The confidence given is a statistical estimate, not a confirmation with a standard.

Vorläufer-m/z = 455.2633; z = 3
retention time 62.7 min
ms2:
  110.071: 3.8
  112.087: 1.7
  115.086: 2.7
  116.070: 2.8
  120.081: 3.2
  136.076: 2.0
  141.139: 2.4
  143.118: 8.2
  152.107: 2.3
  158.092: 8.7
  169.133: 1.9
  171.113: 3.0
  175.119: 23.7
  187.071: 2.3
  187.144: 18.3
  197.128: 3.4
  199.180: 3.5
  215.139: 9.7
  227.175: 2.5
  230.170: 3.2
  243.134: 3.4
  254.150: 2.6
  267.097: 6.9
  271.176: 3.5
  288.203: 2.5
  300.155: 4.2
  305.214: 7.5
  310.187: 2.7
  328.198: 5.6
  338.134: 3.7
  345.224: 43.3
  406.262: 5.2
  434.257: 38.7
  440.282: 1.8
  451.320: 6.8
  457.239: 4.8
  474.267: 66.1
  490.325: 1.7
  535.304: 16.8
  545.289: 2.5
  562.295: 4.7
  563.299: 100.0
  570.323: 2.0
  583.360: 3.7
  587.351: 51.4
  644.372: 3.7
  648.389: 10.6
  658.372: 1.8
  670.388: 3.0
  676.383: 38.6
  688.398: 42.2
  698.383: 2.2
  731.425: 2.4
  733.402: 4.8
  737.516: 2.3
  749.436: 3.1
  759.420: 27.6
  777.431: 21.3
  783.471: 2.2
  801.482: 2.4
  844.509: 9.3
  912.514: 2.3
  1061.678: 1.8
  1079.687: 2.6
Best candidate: [+304.2071]-EELTLEGIR
Confidence: secure
Modified residues: a TMTpro tag on the N-terminus | Chemical formula: C53[13C]7H103N13[15N]2O20 | Calculated mass: 1362.7679 Da | Precursor mass error: +0.1 ppm | Share of listed intensity explained: 86% | Bond coverage: 8 of 8 | Neutral mass: 1362.768 Da | Stretches of unproven order: none
Peak labels: y1 = 175.119 | y2 = 288.203 | y3 = 345.224 | y4 = 474.267 | y5 = 587.351 | y6 = 688.398 | y7 = 801.482 | b1 = 434.257 | b2 = 563.299 | b3 = 676.383 | b4 = 777.431 | y1-NH3 = 158.092 | y2-NH3 = 271.176 | y3-NH3 = 328.198 | y4-NH3 = 457.239 | y5-NH3 = 570.323 | y6-H2O = 670.388 | y7-H2O = 783.471 | y8-H2O = 912.514 | b2-H2O = 545.289 | b3-H2O = 658.372 | b4-H2O = 759.420 | a1 = 406.262 | a2 = 535.304 | a3 = 648.389 | a4 = 749.436 | GI-CO internal = 143.118 | GI internal = 171.113 | EG internal = 187.071 | LT-CO internal = 187.144 | LT-H2O internal = 197.128 | LT internal = 215.139 | EL internal = 243.134 | LEG internal = 300.155 | imm R-NH3 = 112.087 | tag ion = 305.214

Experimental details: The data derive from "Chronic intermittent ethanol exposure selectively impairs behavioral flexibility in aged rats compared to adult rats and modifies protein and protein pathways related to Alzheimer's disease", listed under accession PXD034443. Derived from Rattus norvegicus. The digest was prepared with trypsin. MS used: Q Exactive HF.